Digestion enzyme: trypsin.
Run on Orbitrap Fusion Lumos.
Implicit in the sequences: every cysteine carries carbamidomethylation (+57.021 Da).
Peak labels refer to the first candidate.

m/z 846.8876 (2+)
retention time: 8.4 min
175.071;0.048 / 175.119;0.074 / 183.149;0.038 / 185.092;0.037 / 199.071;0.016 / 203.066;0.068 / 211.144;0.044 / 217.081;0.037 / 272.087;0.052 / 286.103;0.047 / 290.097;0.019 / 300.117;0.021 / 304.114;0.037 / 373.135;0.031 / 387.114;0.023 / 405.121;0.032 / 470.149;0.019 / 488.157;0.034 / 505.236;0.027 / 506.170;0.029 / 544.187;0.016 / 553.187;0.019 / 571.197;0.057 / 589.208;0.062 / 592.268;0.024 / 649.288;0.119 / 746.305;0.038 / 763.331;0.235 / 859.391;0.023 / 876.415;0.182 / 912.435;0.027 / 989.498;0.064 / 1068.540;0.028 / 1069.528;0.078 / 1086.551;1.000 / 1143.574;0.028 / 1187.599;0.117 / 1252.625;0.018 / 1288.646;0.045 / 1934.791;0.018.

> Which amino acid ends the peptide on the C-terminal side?
R (arginine).

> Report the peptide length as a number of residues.
It has 16 residues.

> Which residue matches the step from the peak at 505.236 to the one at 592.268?
With a residue mass of 87.032, serine (S) matches the gap of 87.032.

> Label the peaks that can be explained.
1086.551: y10, 763.331: y7, 876.415: y8, 649.288: y6, 1187.599: y11, 1069.528: y10-NH3, 175.119: y1, 203.066: b2, 989.498: y9, 589.208: b6-H2O, 272.087: b3-H2O, 175.071: a2, 286.103: SDT-H2O internal, 1288.646: y12, 211.144: PL internal, 746.305: y7-NH3, 183.149: PL-CO internal, 217.081: DT internal, 304.114: SDT internal, 488.157: b5-H2O, 405.121: b4, 506.170: b5, 1068.540: y10-H2O, 505.236: y4, 912.435: b9-H2O, 592.268: y5, 859.391: y8-NH3, 387.114: b4-H2O, 290.097: b3, 199.071: DT-H2O internal

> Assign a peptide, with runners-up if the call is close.
* DSSDTTPLLNGSSQDR	secure

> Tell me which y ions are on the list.
y1, y4, y5, y6, y7, y8, y9, y10, y11 and y12.

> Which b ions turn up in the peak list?
b2, b3, b4 and b5.